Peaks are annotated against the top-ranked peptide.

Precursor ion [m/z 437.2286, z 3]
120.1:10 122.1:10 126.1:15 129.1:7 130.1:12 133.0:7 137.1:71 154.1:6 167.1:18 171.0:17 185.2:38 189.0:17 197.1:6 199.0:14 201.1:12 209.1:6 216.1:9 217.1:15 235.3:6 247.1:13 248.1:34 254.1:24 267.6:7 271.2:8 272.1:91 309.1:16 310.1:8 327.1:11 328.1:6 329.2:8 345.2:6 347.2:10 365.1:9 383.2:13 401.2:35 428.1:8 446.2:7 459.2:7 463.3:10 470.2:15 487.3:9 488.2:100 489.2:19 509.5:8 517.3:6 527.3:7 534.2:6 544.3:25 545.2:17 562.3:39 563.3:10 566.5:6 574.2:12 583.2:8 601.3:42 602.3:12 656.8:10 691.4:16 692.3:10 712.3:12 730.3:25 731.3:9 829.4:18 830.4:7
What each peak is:
y2++ 137.1
y1-H2O 167.1
y1 185.2
a2 189.0
b2-H2O 199.0
y3++ 201.1
b2 217.1
y2-H2O 254.1
y2 272.1
b3-H2O 327.1
b3 345.2
y3-H2O 383.2
y3 401.2
b8-H2O++ 446.2
b4-H2O 463.3
y4-H2O 470.2
y4 488.2
y4 isotope 489.2
b5-H2O 562.3
y5-H2O 583.2
y5 601.3
y5 isotope 602.3
b6-H2O 691.4
y6-H2O 712.3
y6 730.3
y6 isotope 731.3
y7 829.4
y7 isotope 830.4
Call: ESQK[+8.0142]VELSESR[+10.0083]
Probability correct: 99%
Next best: none
Modifications: a heavy SILAC label on K4 and a heavy SILAC label on R11
Molecular formula: C40[13C]12H90N10[15N]6O22
Theoretical neutral mass: 1308.6640 Da
Protein match: DNA replication licensing factor MCM3 (MCM3, P25205)
Neutral mass: 1308.664 Da
Residues the ladder does not order: E1-S2

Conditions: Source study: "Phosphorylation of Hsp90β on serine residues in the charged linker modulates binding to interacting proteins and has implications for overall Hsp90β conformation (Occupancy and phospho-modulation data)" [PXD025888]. Sample: Homo sapiens. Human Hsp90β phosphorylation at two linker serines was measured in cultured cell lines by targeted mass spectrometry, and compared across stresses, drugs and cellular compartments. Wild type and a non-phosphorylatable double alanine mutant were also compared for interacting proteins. The data come from Orbitrap Fusion. Fragment m/z values are accurate only to about 0.5.